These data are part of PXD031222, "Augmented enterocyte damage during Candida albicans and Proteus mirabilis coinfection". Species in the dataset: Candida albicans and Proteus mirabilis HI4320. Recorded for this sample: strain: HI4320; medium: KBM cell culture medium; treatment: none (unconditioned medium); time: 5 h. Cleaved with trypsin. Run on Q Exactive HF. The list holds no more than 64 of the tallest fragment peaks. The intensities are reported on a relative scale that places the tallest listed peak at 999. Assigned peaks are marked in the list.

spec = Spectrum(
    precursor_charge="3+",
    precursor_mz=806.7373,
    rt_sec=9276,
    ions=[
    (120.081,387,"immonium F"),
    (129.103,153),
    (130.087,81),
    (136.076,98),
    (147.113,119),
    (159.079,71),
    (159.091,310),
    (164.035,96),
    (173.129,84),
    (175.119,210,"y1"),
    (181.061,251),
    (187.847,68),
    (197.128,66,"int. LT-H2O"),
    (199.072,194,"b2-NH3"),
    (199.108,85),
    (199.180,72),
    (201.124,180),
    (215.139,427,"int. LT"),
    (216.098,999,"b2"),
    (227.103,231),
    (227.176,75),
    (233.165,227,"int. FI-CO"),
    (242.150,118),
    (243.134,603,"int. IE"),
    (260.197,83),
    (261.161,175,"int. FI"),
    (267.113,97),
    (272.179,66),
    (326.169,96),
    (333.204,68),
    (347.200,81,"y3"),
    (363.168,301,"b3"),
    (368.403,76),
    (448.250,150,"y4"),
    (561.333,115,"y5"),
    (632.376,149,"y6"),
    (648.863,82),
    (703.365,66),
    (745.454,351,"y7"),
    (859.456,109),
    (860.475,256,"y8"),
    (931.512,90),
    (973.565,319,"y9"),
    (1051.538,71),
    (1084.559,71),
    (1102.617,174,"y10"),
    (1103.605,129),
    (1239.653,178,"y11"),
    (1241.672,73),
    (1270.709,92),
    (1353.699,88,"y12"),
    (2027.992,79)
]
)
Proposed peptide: SQFIETMLDNHEIDLALTTAR
Certainty: confident
Calculated mass: 2417.1897 Da
Backbone bonds with an ion: 13 of 20
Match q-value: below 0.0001
Observed mass: 2417.190 Da